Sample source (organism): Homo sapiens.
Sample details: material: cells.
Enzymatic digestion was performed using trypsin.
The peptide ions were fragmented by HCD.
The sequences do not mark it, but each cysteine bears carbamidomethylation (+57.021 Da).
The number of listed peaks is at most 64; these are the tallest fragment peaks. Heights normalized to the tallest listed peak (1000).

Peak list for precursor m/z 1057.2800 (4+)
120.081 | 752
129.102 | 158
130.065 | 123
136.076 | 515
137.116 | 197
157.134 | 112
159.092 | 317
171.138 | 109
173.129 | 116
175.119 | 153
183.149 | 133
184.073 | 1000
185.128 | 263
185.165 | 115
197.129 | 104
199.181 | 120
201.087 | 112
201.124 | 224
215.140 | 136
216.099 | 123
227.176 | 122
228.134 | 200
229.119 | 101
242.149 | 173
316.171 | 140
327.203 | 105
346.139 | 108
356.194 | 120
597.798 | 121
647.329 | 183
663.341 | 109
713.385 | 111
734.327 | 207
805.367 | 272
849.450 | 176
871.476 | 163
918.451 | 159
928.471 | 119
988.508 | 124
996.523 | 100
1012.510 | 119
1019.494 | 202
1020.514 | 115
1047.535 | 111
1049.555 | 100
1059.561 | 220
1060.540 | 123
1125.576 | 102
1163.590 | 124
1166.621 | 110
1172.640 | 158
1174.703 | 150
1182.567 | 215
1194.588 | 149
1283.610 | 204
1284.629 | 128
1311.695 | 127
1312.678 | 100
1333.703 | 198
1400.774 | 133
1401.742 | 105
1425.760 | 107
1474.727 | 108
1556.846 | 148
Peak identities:
175.119 → y1 +R
734.327 → y6
805.367 → y7 +A
918.451 → y8 +L
1019.494 → y9 +T
1182.567 → y10 +Y
1283.610 → y11 +T
663.341 → b6
849.450 → b8 +SV
996.523 → b9 +F
1125.576 → b10 +E
1194.588 → b11-H2O
597.798 → b11-H2O++
647.329 → b12-H2O++
1060.540 → b20-NH3++
120.081 → Imm-F
136.076 → Imm-Y
Hits:
1. HTDLPVSVFESVIDIINGEATMLFAELTYTLATEEAER at M+1	70%
2. HTDLPVSVFESVIDIIN[+0.9840]GEATMLFAELTYTLATEEAER	15%
The extra dalton could be deamidation or an isotope peak.
Organism: Homo sapiens